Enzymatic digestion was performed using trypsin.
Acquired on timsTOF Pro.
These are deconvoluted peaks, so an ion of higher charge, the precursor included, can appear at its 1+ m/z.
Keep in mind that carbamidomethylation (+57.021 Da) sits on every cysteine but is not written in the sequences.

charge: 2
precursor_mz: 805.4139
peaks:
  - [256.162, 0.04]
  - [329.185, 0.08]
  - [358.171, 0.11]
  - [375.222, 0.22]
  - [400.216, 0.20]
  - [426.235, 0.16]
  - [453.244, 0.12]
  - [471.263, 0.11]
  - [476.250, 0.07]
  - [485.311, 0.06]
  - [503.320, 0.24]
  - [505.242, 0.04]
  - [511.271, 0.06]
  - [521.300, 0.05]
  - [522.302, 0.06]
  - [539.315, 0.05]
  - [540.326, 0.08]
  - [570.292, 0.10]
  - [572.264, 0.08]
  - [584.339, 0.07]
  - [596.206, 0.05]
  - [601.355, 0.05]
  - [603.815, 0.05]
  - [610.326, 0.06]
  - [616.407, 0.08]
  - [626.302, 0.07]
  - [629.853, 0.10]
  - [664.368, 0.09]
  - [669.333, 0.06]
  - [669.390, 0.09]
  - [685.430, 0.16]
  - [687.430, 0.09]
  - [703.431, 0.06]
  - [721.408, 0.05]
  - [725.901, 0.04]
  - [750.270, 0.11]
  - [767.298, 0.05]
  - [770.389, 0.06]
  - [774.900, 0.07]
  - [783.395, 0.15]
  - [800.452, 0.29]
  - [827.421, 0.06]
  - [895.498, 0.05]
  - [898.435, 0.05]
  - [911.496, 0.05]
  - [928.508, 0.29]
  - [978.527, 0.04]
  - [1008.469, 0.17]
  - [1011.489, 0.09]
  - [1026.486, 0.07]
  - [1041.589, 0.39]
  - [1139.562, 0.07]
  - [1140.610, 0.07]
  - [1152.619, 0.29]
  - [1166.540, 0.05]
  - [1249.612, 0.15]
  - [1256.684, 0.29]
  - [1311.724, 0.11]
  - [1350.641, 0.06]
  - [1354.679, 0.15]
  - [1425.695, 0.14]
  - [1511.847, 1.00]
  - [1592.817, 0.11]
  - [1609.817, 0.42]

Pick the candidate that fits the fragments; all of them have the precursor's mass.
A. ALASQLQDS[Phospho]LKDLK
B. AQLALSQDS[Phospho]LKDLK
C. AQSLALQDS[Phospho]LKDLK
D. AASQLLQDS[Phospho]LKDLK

ALASQLQDS[Phospho]LKDLK, choice A. The number of matched b and y ions is 15 for A, 9 for B, 13 for C and 13 for D.

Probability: 0.98
Identified fragments: 256.162 -> b3+ | 329.185 -> int SQL | 375.222 -> y3+ | 400.216 -> int LASQ | 453.244 -> b5-H2O+ | 471.263 -> b5+ | 485.311 -> y4-H2O+ | 503.320 -> y4+ | 505.242 -> y8-NH3++ | 521.300 -> y9-H3PO4++ | 570.292 -> y9++ | 584.339 -> b6+ | 616.407 -> y5+ | 664.368 -> y12-H3PO4++ | 669.333 -> y11-NH3++ | 685.430 -> y6-H3PO4+ | 783.395 -> y6+ | 800.452 -> y7-H3PO4+ | 827.421 -> b8+ | 898.435 -> y7+ | 928.508 -> y8-H3PO4+ | 1008.469 -> y8-H2O+ | 1026.486 -> y8+ | 1041.589 -> y9-H3PO4+ | 1139.562 -> y9+ | 1249.612 -> y10-H2O+ | 1256.684 -> y11-H3PO4+ | 1350.641 -> b12+ | 1354.679 -> y11+ | 1425.695 -> y12+ | 1609.817 -> precursor+